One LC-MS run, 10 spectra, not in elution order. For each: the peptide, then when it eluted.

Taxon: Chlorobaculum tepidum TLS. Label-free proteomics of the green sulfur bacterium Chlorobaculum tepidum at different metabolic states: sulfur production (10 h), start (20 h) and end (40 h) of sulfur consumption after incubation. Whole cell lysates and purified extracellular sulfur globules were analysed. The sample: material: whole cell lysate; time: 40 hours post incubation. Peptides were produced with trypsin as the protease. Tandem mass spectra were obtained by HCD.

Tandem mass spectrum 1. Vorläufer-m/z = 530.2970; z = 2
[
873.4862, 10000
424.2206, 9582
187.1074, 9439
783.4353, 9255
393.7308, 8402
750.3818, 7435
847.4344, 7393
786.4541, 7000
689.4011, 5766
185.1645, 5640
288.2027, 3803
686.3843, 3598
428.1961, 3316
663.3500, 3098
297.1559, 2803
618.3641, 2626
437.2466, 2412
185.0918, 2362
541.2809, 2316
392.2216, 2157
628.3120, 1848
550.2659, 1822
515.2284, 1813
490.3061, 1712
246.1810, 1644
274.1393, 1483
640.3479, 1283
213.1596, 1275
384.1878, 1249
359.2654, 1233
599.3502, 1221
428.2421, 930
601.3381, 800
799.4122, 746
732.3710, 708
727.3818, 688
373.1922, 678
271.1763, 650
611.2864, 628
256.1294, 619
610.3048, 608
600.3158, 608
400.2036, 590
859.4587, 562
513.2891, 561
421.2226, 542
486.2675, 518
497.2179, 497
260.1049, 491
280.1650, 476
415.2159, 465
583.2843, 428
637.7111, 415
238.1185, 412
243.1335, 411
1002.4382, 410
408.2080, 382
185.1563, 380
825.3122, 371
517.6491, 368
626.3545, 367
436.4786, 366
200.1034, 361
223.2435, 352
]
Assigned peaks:
- internal SP, 185.09
- b2, 187.11
- internal AQ, 200.10
- y2, 246.18
- b3-18, 256.13
- internal QM, 260.10
- b3, 274.14
- internal PAQ, 297.16
- y3, 359.27
- internal QMI, 373.19
- internal SPAQ, 384.19
- y7^2+, 393.73
- b5-18, 424.22
- internal PAQM, 428.20
- y8-18^2+, 428.24
- y8^2+, 437.25
- y4, 490.31
- internal PAQMI, 541.28
- y5-17, 601.34
- y5, 618.36
- internal PAQMIV, 640.35
- y6, 689.40
- y7, 786.45
- y8, 873.49
Matches: {"SVSPAQMIVK": "99%"}
Further peaks fit a co-eluting peptide: IVPSLEM(+15.99)VR (2+), giving b2 213.16, y3 421.22, y4 550.27, y5 663.35, y6 750.38, y7 847.43
RT (min): 89.3

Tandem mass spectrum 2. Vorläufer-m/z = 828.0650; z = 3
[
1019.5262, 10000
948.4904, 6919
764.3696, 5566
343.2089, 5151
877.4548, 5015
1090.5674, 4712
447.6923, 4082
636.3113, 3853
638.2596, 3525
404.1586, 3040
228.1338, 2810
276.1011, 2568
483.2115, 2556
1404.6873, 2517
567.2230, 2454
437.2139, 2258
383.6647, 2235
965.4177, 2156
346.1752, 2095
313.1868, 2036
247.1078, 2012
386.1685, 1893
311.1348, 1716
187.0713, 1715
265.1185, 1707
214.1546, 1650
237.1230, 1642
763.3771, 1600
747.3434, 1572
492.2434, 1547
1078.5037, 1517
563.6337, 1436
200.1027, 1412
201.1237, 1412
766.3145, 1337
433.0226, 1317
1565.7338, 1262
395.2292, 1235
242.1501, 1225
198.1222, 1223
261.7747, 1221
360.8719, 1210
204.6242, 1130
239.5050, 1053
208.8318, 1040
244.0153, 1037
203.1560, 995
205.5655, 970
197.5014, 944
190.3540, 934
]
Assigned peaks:
- internal GE, 187.07
- internal AQ, 200.10
- internal LQ-28, 214.15
- internal LQ, 242.15
- b2, 276.10
- internal QAI, 313.19
- internal GEQA, 386.17
- b3, 404.16
- y3, 437.21
- b4, 567.22
- y5, 636.31
- b5, 638.26
- y6-17, 747.34
- y6, 764.37
- b6, 766.31
- y7, 877.45
- y8, 948.49
- b8, 965.42
- y9, 1019.53
- b9, 1078.50
- y10, 1090.57
- y13, 1404.69
Matches: {"M(+15.99)QQYAQQAIGEQAAALQAQFDR": "99%"}
RT (min): 131.0

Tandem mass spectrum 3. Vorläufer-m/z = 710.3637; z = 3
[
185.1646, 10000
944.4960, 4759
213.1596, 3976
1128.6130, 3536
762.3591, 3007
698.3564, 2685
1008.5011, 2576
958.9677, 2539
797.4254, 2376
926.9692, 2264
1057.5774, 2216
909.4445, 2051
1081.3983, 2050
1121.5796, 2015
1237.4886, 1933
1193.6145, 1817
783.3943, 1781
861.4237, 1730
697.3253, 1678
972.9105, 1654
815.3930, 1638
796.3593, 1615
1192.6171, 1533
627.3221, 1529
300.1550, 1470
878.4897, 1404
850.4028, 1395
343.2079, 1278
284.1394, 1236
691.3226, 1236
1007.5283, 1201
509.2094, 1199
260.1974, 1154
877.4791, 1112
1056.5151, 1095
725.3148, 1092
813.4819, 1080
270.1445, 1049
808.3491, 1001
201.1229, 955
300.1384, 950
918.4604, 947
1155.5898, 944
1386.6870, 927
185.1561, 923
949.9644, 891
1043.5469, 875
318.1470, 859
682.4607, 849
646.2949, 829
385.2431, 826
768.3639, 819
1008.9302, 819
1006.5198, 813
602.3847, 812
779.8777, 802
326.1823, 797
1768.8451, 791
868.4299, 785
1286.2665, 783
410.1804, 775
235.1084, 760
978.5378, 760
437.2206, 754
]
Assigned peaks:
- a2, 185.16
- b2, 213.16
- y3-17, 326.18
- y3, 343.21
- y6-64, 627.32
- y6, 691.32
- y7-64, 698.36
- y7, 762.36
- y15^2+, 779.88
- y16-64^2+, 783.39
- y8-64, 797.43
- y16^2+, 815.39
- y8, 861.42
- y19-64^2+, 926.97
- y9-64, 944.50
- y19-18^2+, 949.96
- y19^2+, 958.97
- b11, 1008.50
- y10-64, 1057.58
- b12, 1121.58
- y11-64, 1128.61
- y11, 1192.62
- y11 isotope, 1193.61
- y13, 1386.69
- b18-18, 1768.85
Matches: {"IVSSLAGDGHALFVANSM(+15.99)PAR": "99%"}
RT (min): 115.5

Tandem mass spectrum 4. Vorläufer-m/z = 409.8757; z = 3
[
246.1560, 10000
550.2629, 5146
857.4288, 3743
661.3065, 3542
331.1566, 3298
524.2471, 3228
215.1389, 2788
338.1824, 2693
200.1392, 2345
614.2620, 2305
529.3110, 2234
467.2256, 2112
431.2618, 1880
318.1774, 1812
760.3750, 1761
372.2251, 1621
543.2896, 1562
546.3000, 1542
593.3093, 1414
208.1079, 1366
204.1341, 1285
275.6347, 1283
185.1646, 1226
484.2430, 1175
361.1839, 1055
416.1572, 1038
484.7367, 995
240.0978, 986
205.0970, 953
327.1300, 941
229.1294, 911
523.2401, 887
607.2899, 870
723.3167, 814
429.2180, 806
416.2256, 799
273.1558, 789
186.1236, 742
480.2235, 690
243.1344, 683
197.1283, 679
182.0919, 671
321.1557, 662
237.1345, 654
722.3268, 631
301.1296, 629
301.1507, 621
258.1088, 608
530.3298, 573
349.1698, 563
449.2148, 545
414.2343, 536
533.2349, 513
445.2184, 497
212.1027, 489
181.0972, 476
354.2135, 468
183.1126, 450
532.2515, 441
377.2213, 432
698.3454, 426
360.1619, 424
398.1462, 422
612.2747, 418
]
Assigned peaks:
- y3^2+, 181.10
- a2, 215.14
- y2-17, 229.13
- b2, 243.13
- y2, 246.16
- y5^2+, 331.16
- y3, 361.18
- internal HYD, 416.16
- y7^2+, 429.22
- y8-18^2+, 484.24
- y8-17^2+, 484.74
- y4, 524.25
- internal PVHYD, 612.27
- y5, 661.31
- y6, 760.38
- y7, 857.43
Matches: {"LEQPVHYDAR": "99%"}
Further peaks fit a co-eluting peptide: SGKVPGGDVINGK (3+), giving y2 204.13, b3 273.16, y3 318.18, b4 372.23, y4 431.26, y5 530.33, b8 698.35
RT (min): 55.9

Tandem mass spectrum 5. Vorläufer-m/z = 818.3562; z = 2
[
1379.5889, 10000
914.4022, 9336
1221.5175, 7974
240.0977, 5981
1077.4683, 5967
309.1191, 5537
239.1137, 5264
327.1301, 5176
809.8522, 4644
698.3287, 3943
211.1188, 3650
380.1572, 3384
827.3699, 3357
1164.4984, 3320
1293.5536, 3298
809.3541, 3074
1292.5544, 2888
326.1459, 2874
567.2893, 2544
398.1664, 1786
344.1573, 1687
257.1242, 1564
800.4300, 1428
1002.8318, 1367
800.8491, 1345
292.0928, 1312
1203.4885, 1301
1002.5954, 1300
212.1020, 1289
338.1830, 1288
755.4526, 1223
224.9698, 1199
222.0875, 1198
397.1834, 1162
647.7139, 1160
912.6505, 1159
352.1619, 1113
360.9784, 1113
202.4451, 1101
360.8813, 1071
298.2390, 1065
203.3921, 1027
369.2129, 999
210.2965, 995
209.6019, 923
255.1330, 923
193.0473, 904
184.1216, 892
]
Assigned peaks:
- b2-18, 239.11
- b2-17, 240.10
- b2, 257.12
- b3-18, 326.15
- b3-17, 327.13
- y2, 338.18
- b3, 344.16
- b4-18, 397.18
- b4-17, 398.17
- y4, 567.29
- y5, 698.33
- prec-17^2+, 809.85
- y6, 827.37
- y7, 914.40
- y8, 1077.47
- y9, 1164.50
- y10, 1221.52
- y11, 1292.55
- y11 isotope, 1293.55
- y12, 1379.59
Matches: {"QQSAGSYSEMTQYR": "99%"}
RT (min): 65.9

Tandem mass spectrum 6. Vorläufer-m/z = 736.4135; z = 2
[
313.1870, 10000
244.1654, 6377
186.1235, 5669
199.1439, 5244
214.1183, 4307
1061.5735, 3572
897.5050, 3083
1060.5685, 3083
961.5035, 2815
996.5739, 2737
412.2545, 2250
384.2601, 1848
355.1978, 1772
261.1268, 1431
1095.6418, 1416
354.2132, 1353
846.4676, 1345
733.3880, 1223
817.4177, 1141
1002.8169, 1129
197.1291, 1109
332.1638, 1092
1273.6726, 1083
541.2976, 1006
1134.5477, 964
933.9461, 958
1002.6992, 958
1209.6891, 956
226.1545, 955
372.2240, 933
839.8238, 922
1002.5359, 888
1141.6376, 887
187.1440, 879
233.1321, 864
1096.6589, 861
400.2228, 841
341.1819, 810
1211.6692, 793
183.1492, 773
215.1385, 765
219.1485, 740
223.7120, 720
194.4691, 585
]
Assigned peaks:
- internal VN-28, 186.12
- internal TL-28, 187.14
- internal TL-18, 197.13
- b2, 199.14
- internal VN, 214.12
- internal TL, 215.14
- y2-18, 226.15
- internal LM(+15.99)-28, 233.13
- y2, 244.17
- internal LM(+15.99), 261.13
- b3, 313.19
- y3-18, 354.21
- y3-17, 355.20
- y3, 372.22
- a4, 384.26
- b4, 412.25
- y6, 733.39
- y7, 846.47
- y8-64, 897.51
- y8, 961.50
- y9-64, 996.57
- y9, 1060.57
- y9 isotope, 1061.57
- y10-64, 1095.64
- y10-18, 1141.64
- y11-64, 1209.69
- y11, 1273.67
Matches: {"VVNVVDLM(+15.99)TLQPK": "99%"}
RT (min): 130.6

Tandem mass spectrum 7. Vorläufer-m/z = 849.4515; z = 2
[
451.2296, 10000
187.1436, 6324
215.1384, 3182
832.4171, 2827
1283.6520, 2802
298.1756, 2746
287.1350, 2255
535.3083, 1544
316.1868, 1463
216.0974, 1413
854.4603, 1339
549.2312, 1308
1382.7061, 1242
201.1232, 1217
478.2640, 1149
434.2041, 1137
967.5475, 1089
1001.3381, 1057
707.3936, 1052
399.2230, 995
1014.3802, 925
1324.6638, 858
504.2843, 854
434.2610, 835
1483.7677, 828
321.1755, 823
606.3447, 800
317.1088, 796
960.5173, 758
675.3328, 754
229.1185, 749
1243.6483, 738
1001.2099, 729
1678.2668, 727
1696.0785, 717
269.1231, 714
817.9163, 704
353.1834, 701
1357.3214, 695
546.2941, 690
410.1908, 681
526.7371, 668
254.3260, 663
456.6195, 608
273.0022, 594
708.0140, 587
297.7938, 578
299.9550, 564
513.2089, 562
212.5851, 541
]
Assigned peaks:
- a2, 187.14
- b2, 215.14
- b3-18, 298.18
- b3, 316.19
- internal SND, 317.11
- y3, 321.18
- y4, 434.26
- y5, 535.31
- y6, 606.34
- y7, 707.39
- y8, 854.46
- y9, 967.55
- y12, 1283.65
- y13, 1382.71
- y14, 1483.77
Matches: {"TITVSNDLFTATLSSK": "99%"}
RT (min): 136.7

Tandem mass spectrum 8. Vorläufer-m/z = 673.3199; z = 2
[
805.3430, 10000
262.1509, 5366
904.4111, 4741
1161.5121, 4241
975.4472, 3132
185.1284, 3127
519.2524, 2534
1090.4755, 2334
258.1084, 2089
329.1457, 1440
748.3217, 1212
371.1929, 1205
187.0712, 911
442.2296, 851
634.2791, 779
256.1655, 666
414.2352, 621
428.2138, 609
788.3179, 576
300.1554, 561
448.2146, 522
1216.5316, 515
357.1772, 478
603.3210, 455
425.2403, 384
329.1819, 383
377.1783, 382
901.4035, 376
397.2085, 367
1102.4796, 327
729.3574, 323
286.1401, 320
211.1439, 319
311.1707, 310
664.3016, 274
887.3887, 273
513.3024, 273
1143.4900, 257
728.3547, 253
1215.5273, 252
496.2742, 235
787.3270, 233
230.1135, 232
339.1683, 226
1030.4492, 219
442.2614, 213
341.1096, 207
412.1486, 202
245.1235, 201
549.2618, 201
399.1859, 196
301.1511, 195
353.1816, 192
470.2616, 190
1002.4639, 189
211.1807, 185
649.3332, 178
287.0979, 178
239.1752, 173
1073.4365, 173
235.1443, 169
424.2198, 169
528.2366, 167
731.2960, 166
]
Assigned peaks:
- b2, 185.13
- internal AD, 187.07
- y2-17, 245.12
- b3, 256.17
- internal ADA, 258.11
- y2, 262.15
- internal DAV, 286.14
- internal GND, 287.10
- internal IAD, 300.16
- b4-18, 353.18
- internal ADAV, 357.18
- b4, 371.19
- y3, 377.18
- a5, 414.24
- b5-18, 424.22
- b5, 442.23
- y4, 448.21
- y5, 519.25
- y6, 634.28
- y7-17, 731.30
- y7, 748.32
- y8-18, 787.33
- y8-17, 788.32
- y8, 805.34
- y9-17, 887.39
- y9, 904.41
- y10, 975.45
- y11, 1090.48
- y12, 1161.51
Matches: {"AIADAVGNDAADSR": "99%"}
RT (min): 56.1

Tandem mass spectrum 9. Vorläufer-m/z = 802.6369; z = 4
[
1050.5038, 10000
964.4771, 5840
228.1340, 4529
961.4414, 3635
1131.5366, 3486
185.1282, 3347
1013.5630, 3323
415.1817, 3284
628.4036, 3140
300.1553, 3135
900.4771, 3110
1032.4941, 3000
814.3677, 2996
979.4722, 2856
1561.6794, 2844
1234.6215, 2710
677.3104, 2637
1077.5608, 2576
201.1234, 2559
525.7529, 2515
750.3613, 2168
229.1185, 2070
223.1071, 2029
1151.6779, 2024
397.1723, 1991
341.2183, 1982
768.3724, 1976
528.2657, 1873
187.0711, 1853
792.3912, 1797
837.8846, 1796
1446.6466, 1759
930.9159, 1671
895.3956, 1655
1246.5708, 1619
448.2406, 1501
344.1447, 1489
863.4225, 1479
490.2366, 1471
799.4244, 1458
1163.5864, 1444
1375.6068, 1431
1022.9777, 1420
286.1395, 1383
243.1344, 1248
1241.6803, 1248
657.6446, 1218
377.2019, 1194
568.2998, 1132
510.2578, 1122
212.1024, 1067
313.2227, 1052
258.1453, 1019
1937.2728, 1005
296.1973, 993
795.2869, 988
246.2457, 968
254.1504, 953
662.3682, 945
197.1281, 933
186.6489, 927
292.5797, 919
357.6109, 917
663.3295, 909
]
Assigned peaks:
- internal AL, 185.13
- internal DL-28, 201.12
- internal PGG, 212.10
- internal DL, 229.12
- b2, 243.13
- y2-18, 258.15
- internal DGL, 286.14
- internal DLD, 344.14
- y3, 377.20
- y4, 448.24
- b10^2+, 490.24
- b11^2+, 525.75
- b6-18, 663.33
- y6, 677.31
- b7-18, 750.36
- b7, 768.37
- y7, 814.37
- y15^2+, 837.88
- y16^2+, 895.40
- y17^2+, 930.92
- y8, 961.44
- b10, 979.47
- y19^2+, 1022.98
- b11-18, 1032.49
- b11, 1050.50
- y10, 1131.54
- b12, 1163.59
- b13, 1234.62
- y11, 1246.57
- y12, 1375.61
- y13, 1446.65
- y14, 1561.68
Matches: {"ELIGHMSPGGALAIADLDAEDGLFHNDATEK": "99%"}
Further peaks fit a co-eluting peptide: EGIDLLTAEDILM(+15.99)R (2+), giving b2 187.07, b3 300.16, b4 415.18, b5 528.27, y6 792.39, y8 964.48, y9 1077.56
RT (min): 166.2

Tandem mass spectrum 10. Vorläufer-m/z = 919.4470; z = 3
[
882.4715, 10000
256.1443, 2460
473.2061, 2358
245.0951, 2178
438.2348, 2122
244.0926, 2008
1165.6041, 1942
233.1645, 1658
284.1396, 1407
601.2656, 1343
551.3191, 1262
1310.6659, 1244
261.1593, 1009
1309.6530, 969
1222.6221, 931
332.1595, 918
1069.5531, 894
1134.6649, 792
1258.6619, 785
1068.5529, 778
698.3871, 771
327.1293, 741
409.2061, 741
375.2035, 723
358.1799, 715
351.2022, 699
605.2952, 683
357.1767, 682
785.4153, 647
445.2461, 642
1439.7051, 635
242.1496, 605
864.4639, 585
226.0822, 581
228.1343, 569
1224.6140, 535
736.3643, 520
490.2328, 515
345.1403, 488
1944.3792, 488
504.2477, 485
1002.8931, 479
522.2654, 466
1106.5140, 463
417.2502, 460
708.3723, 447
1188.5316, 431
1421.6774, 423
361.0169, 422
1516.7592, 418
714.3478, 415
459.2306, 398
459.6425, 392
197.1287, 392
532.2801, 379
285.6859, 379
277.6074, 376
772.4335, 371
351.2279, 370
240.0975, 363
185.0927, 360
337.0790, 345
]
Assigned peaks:
- internal PS, 185.09
- internal NE-18, 226.08
- internal LN, 228.13
- a2, 233.16
- internal QL, 242.15
- internal NE, 244.09
- internal PM(+15.99), 245.10
- internal PW-28, 256.14
- b2, 261.16
- internal PW, 284.14
- internal NET-18, 327.13
- internal PSF, 332.16
- internal NET, 345.14
- y3, 351.20
- internal LNE, 357.18
- b3-17, 358.18
- b3, 375.20
- y4, 438.23
- internal PSFI, 445.25
- internal TPM(+15.99)L, 459.23
- internal PM(+15.99)LD, 473.21
- b4, 504.25
- internal PSFIS, 532.28
- y5, 551.32
- internal PM(+15.99)LDQ, 601.27
- b5, 605.30
- y6, 698.39
- internal PM(+15.99)LDQL, 714.35
- y7, 785.42
- y8-18, 864.46
- y8, 882.47
- y9, 1068.55
- y9 isotope, 1069.55
- y10, 1165.60
- b10-17, 1188.53
- y11, 1222.62
- y12, 1309.65
- y12 isotope, 1310.67
- y13-17, 1421.68
Matches: {"FLNETPM(+15.99)LDQLESGPWPSFISGFK": "99%"}
RT (min): 180.6